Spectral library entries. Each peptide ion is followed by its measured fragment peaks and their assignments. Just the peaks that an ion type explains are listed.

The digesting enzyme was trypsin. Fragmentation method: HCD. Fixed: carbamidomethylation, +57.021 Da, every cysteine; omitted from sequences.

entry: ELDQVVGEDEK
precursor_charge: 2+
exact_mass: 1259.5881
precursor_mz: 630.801
productMz: [101.071, 102.055, 129.103, 130.085, 147.112, 215.139, 225.122, 243.134, 244.092, 258.144, 276.153, 340.148, 343.160, 357.175, 391.181, 442.230, 468.206, 567.275, 577.245, 676.314, 775.380, 886.408, 1018.474]
intensity: [13.46, 13.12, 23.16, 12.80, 20.05, 92.74, 20.32, 22.32, 32.24, 14.86, 26.87, 19.63, 33.70, 27.47, 16.14, 22.81, 25.58, 14.59, 82.45, 100.00, 35.78, 11.73, 45.12]
ion: ["imm. Q", "a(1)", "y(1)-H2O", "y(1)-NH3", "y(1)", "a(2)", "b(2)-H2O", "b(2)", "internal-DQ", "y(2)-H2O", "y(2)", "b(3)-H2O", "internal-DQV", "internal-LDQ", "y(3)", "internal-DQVV", "b(4)-H2O", "b(5)-H2O", "y(5)", "y(6)", "y(7)", "y(8)-NH3", "y(9)"]
Confidence: near certain, 99%

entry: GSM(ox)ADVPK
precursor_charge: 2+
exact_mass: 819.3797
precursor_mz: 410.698
productMz: [117.066, 129.102, 130.087, 145.061, 147.113, 219.080, 226.155, 244.166, 274.085, 292.097, 306.671, 334.107, 338.670, 343.234, 401.692, 433.174, 458.260, 460.148, 513.232, 529.298, 559.220, 612.334, 676.334]
intensity: [19.02, 20.13, 8.09, 16.50, 20.59, 7.29, 16.39, 100.00, 7.73, 4.75, 28.32, 8.67, 5.44, 16.83, 6.26, 7.43, 11.76, 7.04, 7.48, 37.26, 5.49, 13.57, 18.25]
ion: ["a(2)", "y(1)-H2O", "y(1)-NH3", "b(2)", "y(1)", "internal-M(ox)A", "y(2)-H2O", "y(2)", "b(3)-H2O", "b(3)", "y(6)-CH4SO^2", "internal-M(ox)AD", "y(6)^2", "y(3)", "parent-H2O^2", "internal-M(ox)ADV", "y(4)", "b(5)-H2O", "b(6)-CH4SO", "y(5)", "b(6)-H2O", "y(6)-CH4SO", "y(6)"]
Confidence: near certain, 99%